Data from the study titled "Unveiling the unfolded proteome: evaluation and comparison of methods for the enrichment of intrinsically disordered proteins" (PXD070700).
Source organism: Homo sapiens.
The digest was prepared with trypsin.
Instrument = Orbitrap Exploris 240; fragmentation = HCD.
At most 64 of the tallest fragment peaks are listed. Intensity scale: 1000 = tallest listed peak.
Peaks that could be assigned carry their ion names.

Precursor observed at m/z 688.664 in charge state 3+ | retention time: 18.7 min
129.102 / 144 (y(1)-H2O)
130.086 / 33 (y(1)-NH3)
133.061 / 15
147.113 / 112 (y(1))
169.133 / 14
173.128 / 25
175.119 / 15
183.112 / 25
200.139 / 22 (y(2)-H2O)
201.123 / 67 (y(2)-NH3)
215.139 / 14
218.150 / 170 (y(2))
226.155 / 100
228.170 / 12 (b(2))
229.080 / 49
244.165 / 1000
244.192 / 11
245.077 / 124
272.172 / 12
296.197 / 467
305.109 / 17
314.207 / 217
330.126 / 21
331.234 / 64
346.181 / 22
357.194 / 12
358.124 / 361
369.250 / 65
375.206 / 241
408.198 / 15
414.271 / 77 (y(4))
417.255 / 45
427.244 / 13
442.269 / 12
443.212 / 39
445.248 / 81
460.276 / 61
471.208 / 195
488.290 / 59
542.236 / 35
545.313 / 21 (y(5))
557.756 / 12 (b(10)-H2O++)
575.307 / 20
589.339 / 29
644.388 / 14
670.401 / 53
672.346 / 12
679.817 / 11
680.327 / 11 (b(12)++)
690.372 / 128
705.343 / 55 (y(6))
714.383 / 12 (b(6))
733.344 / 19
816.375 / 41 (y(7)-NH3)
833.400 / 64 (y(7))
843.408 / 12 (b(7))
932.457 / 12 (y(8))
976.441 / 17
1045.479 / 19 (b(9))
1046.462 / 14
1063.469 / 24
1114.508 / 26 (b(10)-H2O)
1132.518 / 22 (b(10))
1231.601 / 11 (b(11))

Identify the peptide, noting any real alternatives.
VKTEQQESDSVQC[Carbamidomethyl]MPVAK, 99%

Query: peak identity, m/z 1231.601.
m/z 1231.601 is labelled b(11), which refers to the first 11 residues (VKTEQQESDSV), charge 1+.

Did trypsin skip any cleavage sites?
The number of missed sites is 1: after K2.

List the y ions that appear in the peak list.
y1, y2, y4, y5, y6, y7 and y8.